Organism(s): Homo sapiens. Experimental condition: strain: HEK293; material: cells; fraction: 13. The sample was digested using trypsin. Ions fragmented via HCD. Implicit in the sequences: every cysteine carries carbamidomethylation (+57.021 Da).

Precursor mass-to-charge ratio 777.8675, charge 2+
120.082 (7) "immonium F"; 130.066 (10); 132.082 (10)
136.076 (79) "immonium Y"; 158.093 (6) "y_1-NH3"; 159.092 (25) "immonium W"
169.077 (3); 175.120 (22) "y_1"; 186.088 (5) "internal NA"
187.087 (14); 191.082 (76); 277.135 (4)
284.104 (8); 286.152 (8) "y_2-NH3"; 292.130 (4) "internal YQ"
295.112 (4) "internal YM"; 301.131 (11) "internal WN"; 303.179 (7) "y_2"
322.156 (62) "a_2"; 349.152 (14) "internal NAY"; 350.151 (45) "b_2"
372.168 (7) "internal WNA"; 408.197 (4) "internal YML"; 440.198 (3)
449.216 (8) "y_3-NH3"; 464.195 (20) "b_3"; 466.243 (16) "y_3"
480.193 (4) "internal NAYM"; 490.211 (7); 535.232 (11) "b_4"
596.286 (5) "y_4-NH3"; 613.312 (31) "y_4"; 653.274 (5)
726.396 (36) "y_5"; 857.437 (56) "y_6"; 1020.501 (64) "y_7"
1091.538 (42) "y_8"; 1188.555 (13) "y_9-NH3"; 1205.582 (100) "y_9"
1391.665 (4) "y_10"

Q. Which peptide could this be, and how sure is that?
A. YWNAYMLFYQR
How sure: firm

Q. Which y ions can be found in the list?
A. y1, y2, y3, y4, y5, y6, y7, y8, y9 and y10.